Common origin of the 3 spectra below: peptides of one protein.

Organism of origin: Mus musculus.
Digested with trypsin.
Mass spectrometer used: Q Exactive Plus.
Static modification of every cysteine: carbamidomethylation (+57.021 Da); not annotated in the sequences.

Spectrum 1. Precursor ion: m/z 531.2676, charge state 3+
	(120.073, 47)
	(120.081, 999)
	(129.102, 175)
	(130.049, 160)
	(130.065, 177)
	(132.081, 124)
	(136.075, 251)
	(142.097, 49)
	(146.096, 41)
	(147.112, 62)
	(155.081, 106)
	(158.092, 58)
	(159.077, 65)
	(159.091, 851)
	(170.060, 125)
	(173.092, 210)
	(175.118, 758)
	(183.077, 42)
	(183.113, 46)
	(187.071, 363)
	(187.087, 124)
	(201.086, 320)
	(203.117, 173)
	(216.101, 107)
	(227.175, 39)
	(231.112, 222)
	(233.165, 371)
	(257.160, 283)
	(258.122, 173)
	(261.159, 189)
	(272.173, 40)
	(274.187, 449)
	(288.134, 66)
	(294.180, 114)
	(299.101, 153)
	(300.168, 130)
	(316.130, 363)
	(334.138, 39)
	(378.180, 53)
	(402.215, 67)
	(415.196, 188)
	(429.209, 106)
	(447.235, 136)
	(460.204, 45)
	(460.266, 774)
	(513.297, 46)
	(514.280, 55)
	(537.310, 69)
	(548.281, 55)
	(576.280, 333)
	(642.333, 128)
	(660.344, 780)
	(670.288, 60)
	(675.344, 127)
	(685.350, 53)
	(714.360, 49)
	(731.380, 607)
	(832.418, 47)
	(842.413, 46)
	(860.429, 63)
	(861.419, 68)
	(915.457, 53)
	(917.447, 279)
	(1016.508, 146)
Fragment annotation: 120.081 [imm. F]; 158.092 [y(1)-NH3]; 159.077 [int. GE-CO]; 159.091 [imm. W]; 173.092 [int. EA-CO]; 175.118 [y(1)]; 183.077 [int. EA-H2O]; 187.071 [int. GE]; 201.086 [int. EA]; 233.165 [a(2)]; 257.160 [y(2)-NH3]; 258.122 [int. AW]; 261.159 [b(2)]; 272.173 [int. LW-CO]; 274.187 [y(2)]; 288.134 [int. WE-CO]; 300.168 [int. LW]; 316.130 [int. WE]; 415.196 [int. WEV]; 429.209 [int. LWE]; 447.235 [b(3)]; 460.266 [y(3)]; 514.280 [y(4)-NH3]; 548.281 [a(4)]; 576.280 [b(4)]; 642.333 [y(5)-H2O]; 660.344 [y(5)]; 675.344 [b(5)]; 714.360 [b(6)-H2O]; 731.380 [y(6)]; 842.413 [y(7)-H2O]; 860.429 [y(7)]; 861.419 [b(7)]; 917.447 [y(8)]; 1016.508 [y(9)]
Ranking:
  FLWEVGEAEAWVR (0.99)

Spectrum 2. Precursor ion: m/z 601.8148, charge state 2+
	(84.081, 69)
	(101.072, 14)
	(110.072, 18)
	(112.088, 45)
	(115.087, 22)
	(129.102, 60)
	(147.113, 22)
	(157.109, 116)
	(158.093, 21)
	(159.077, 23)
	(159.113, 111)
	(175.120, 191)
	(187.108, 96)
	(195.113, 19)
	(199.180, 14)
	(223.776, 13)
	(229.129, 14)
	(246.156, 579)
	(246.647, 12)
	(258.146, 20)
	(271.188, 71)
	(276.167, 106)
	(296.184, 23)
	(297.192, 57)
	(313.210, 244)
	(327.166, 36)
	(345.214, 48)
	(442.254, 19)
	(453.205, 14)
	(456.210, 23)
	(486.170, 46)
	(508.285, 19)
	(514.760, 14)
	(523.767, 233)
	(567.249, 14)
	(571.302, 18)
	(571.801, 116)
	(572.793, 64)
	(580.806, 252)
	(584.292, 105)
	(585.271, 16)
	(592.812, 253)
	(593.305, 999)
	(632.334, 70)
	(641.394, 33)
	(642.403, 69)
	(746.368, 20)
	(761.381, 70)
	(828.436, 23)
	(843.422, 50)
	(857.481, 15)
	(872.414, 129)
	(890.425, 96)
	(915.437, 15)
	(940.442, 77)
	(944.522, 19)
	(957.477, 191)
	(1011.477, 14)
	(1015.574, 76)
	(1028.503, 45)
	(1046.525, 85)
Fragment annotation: 112.088 [imm. R-NH3]; 157.109 [y(1)-H2O]; 158.093 [y(1)-NH3]; 175.120 [y(1)]; 229.129 [y(2)-NH3]; 246.156 [y(2)]; 258.146 [int. SLG]; 296.184 [b(2)-NH3]; 313.210 [b(2)]; 442.254 [b(3)]; 514.760 [b(9)^2+]; 523.767 [y(9)^2+]; 571.302 [b(4)]; 592.812 [precursor-H2O^2+]; 593.305 [precursor-NH3^2+]; 632.334 [y(6)]; 761.381 [y(7)]; 828.436 [b(7)]; 872.414 [y(8)-H2O]; 890.425 [y(8)]; 940.442 [b(8)-NH3]; 957.477 [b(8)]; 1046.525 [y(9)]
Ranking:
  RREESLGEAR (0.99)

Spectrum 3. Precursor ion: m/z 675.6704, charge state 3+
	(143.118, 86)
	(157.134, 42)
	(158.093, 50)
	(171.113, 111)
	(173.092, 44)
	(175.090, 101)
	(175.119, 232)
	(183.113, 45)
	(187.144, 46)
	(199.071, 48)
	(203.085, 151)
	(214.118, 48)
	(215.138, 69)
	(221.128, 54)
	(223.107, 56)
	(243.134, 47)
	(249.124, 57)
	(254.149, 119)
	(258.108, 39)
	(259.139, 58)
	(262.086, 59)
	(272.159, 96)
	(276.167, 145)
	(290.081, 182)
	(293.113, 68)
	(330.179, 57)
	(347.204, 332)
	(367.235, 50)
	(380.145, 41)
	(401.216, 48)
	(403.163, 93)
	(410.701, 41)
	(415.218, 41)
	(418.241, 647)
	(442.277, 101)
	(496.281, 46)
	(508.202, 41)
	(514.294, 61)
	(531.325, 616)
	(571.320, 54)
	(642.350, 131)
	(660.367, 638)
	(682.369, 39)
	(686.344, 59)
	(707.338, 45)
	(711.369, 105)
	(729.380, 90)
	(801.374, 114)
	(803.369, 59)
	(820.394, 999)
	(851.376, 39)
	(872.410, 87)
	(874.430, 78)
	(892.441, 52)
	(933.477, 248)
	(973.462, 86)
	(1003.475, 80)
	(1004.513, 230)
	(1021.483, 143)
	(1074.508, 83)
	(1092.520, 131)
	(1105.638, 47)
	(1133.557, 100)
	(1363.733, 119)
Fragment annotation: 143.118 [a(2)]; 158.093 [y(1)-NH3]; 171.113 [b(2)]; 173.092 [int. AT]; 175.119 [y(1)]; 187.144 [int. TL-CO]; 215.138 [int. TL]; 243.134 [int. LE]; 254.149 [b(3)-H2O]; 258.108 [int. EQ]; 259.139 [y(2)-NH3]; 262.086 [int. CE-CO]; 272.159 [b(3)]; 276.167 [y(2)]; 290.081 [int. CE]; 293.113 [int. YE]; 330.179 [y(3)-NH3]; 347.204 [y(3)]; 367.235 [b(4)-H2O]; 380.145 [int. SYE]; 401.216 [y(4)-NH3]; 403.163 [int. LCE]; 410.701 [y(7)^2+]; 415.218 [int. ATLE]; 418.241 [y(4)]; 496.281 [b(5)-H2O]; 508.202 [int. EQSY]; 531.325 [y(5)]; 642.350 [b(6)]; 660.367 [y(6)]; 711.369 [b(7)-H2O]; 729.380 [b(7)]; 803.369 [y(7)-NH3]; 820.394 [y(7)]; 874.430 [b(8)-H2O]; 892.441 [b(8)]; 933.477 [y(8)]; 1003.475 [b(9)-H2O]; 1004.513 [y(9)]; 1021.483 [b(9)]; 1074.508 [b(10)-H2O]; 1092.520 [b(10)]; 1133.557 [y(10)]
Ranking:
  VATLEQSYEALCELAATR (0.99)

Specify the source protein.
Spectrin beta chain (Sptbn2, Q68FG2).